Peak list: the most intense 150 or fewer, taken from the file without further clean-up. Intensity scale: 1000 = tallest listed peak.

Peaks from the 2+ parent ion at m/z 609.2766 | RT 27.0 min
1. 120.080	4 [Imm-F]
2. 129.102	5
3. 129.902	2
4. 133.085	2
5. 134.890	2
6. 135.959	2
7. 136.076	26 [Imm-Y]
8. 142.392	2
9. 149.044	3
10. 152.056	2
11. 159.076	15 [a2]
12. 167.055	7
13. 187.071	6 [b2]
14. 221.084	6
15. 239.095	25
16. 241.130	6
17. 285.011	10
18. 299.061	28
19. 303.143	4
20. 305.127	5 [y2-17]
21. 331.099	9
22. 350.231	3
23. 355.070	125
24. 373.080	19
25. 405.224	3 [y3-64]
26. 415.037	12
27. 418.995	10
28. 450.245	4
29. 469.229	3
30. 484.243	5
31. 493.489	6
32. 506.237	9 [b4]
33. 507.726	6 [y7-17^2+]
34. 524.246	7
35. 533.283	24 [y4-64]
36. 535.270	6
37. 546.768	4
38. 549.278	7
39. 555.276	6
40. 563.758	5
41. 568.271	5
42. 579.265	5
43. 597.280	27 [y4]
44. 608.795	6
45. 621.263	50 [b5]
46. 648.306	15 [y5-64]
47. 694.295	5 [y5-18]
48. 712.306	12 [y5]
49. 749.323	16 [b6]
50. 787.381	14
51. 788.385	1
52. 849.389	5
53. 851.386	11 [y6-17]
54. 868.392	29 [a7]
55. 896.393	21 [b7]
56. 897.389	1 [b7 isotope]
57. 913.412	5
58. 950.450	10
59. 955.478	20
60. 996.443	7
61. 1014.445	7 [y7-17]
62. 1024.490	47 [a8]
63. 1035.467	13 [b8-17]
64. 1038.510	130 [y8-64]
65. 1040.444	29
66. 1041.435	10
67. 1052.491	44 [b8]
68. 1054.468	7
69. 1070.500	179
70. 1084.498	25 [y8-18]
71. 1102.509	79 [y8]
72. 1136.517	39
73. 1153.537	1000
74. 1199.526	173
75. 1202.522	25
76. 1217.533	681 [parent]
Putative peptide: DAYRDQFRM[Oxidation]
Confidence: good
PTMs: oxidation on M9 | Molecular formula: C51H76N16O17S | Monoisotopic mass: 1216.5295 Da | Explained intensity: 41% | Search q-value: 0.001 | Protein: A-kinase anchor protein 8-like (AKAP8L, Q9ULX6) | Protein positions: 162-170 | Protein's organism: Homo sapiens | Observed mass: 1216.539 Da

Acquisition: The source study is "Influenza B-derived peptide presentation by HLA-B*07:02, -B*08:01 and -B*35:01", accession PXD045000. Derived from Homo sapiens. Recorded for this sample: strain: C1R.B*35:01; material: B-lymphoblastoid cells; genotype: transfected with HLA-B*35:01; treatment: uninfected; extract: HLA class I peptides immunopurified with W6/32 antibody; fraction: pool 6. Peptides analyzed as is, no protease digest. Tandem mass spectra were obtained on Q Exactive.